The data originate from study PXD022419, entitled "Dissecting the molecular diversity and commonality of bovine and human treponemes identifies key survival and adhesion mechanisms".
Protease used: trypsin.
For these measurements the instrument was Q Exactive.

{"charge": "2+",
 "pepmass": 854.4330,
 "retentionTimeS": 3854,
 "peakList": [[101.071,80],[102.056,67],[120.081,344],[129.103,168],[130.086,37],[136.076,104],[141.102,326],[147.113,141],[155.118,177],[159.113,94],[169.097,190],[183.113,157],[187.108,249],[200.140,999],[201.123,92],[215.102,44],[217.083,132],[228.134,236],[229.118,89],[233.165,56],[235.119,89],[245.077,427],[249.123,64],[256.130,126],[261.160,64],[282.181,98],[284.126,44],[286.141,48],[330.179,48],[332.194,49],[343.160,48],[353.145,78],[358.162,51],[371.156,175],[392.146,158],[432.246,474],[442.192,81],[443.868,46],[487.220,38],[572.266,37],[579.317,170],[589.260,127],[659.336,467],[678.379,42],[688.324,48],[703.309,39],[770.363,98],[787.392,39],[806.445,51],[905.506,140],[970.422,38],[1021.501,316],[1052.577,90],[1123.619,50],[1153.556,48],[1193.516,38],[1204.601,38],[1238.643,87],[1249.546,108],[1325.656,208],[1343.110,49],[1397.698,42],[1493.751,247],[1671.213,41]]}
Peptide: DVPASDAFVQVFPSTK (0.99)
Calculated mass: 1706.8516 Da | Precursor error: -0.1 ppm | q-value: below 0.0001 | From protein: Ion-translocating oxidoreductase complex subunit C (rnfC, A0A0B7GX01) | Precursor neutral mass: 1706.851 Da
Ion assignments: y4 (432.246); immonium F (120.081); a2 (187.108); y14 (1493.751); y12 (1325.656); int PASD (371.156); y5 (579.317); y1-H2O (129.103); y1 (147.113); y8 (905.506); int PASDAF (589.260); int PAS (256.130); y9 (1052.577); y11 (1238.643); int PASDA (442.192); immonium Q (101.071); y7 (806.445); y10 (1123.619); int PST (286.141); b2 (215.102); y6 (678.379); y1-NH3 (130.086)
Likely also present: NIDEFLSVIDEAESEKDAQEMPHQPTENAK, 4+, precursor 854.40. Ions: b2 (228.134); y3 (332.194); b3 (343.160); y6 (659.336); y7 (787.392); y9 (1021.501)